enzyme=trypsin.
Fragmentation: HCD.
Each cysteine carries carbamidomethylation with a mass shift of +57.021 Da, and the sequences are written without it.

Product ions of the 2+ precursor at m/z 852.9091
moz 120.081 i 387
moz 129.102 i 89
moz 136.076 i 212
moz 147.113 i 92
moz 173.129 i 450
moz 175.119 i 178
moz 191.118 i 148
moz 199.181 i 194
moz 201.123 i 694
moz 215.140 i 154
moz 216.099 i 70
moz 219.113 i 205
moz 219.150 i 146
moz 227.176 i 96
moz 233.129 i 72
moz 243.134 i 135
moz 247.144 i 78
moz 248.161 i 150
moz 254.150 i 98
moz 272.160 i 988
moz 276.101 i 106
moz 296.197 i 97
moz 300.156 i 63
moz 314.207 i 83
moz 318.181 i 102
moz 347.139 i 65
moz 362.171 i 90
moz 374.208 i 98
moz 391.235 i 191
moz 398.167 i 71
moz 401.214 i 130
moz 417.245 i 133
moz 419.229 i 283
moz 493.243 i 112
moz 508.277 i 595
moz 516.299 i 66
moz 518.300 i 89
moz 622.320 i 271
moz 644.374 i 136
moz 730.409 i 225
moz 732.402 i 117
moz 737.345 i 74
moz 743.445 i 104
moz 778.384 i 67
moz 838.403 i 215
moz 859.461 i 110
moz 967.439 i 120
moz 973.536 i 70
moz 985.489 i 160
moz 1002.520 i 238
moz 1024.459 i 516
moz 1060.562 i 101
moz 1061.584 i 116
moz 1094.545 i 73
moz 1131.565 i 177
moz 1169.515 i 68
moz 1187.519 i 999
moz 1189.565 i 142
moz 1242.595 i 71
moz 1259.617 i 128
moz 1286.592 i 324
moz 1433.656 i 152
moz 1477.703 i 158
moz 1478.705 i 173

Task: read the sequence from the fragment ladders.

Converting the precursor at m/z 852.9091 (2+) to neutral mass gives 1703.804 Da.

y series, reading in from the C-terminus, initial value water plus a proton (19.018):
y1 147.113: +128.095 = K
y2 248.161: +101.048 = T
y4 508.277: +260.116 = perhaps L/I + M(+15.99), or P + Y (order unknown)
y5 622.320: +114.043 = N
y6 737.345: +115.025 = D
y7 838.403: +101.058 = T
y8 967.439: +129.036 = E
y9 1024.459: +57.020 = G
y10 1187.519: +163.060 = Y
y11 1286.592: +99.073 = V
y12 1433.656: +147.064 = F
Going from the last y ion to the whole peptide (MH+): 271.15 = residues not identified by this step

b series, N-terminal end first, starting from the mass of a proton (1.007):
b2 201.123: +200.116 = perhaps L/I + S, or T + V (order unknown)
b3 272.160: +71.037 = A
b4 419.229: +147.069 = F
b5 518.300: +99.071 = V

Together the steps give <gap 200.116>AFVYGETDN<gap 260.116>TK, with each open stretch written as its mass.

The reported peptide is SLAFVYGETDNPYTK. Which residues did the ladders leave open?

Gap 200.116 -> SL (200.116)
Gap 260.116 -> PY (260.116)
Its calculated mass is 1703.804 Da, and the precursor gives 1703.804.

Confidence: secure
Marked peaks: y1 147.11; y2 248.16; y4 508.28; y5 622.32; y6 737.35; y7 838.40; y8 967.44; y9 1024.46; y10 1187.52; y11 1286.59; y12 1433.66; b2 201.12; b3 272.16; b4 419.23; b5 518.30; y1-H2O 129.10; y10-H2O 1169.52; b3-H2O 254.15; b4-H2O 401.21; a2 173.13; a4 391.24; int AF-CO 191.12; int AF 219.11; int FV-CO 219.15; int FV 247.14; int AFV 318.18; int PYT 362.17; imm(F) 120.08; imm(Y) 136.08